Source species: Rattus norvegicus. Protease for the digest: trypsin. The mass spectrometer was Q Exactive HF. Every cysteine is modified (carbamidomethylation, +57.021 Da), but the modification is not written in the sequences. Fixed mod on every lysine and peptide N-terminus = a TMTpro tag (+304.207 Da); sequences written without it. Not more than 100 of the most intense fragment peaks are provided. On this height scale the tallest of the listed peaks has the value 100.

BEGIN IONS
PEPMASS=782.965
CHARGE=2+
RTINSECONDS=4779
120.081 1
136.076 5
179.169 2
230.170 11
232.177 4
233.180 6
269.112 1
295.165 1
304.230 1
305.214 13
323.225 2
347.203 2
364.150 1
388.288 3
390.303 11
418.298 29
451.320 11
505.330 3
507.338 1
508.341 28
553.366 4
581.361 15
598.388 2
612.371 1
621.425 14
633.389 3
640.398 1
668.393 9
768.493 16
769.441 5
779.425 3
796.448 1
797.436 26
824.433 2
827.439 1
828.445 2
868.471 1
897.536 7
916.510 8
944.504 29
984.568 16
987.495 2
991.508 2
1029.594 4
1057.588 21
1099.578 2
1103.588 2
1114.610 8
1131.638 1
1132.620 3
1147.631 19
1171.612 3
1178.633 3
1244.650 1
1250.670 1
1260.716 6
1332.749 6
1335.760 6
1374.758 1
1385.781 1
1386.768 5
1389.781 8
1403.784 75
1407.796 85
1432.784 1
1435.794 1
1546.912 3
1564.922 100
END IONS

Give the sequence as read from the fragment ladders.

A precursor at m/z 782.965 with charge 2+ means a neutral mass of 1563.915 Da.

y series from the C-terminal end, starting value H2O + H+ (19.018):
y1 451.320: +432.302 = K(+304.21)
y2 508.341: +57.021 = G
y3 621.425: +113.084 = L/I
y4 768.493: +147.068 = F
y5 897.536: +129.043 = E
y6 984.568: +87.032 = S
y7 1147.631: +163.063 = Y
Last y ion to whole peptide (MH+): 417.29 = L/I with the terminal +304.21

From a start of one proton (1.007), the b ions read from the N-terminal end:
b1 418.298: +417.291 = L/I with the terminal +304.21
b2 581.361: +163.063 = Y
b3 668.393: +87.032 = S
b4 797.436: +129.043 = E
b5 944.504: +147.068 = F
b6 1057.588: +113.084 = L/I
b7 1114.610: +57.022 = G
Taking water and the last b ion from MH+ leaves 432.30 = K(+304.21)

Match = LYSEFLGK, mass (calc.) = 1563.916 Da. The mass differences alone cannot distinguish L from I.

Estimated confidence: 90%
Close rivals: IYSEFLGK [5%]
Ion assignments for the leading candidate:
1564.922: parent
944.504: b5
418.298: b1
508.341: y2
797.436: b4
1057.588: b6
1147.631: y7
768.493: y4
984.568: y6
581.361: b2
621.425: y3
305.214: tag ion
451.320: y1
390.303: a1
668.393: b3
916.510: a5
1114.610: b7
897.536: y5
136.076: imm. Y
769.441: a4
553.366: a2
1029.594: a6
779.425: b4-H2O
120.081: imm. F
640.398: a3
364.150: SEF internal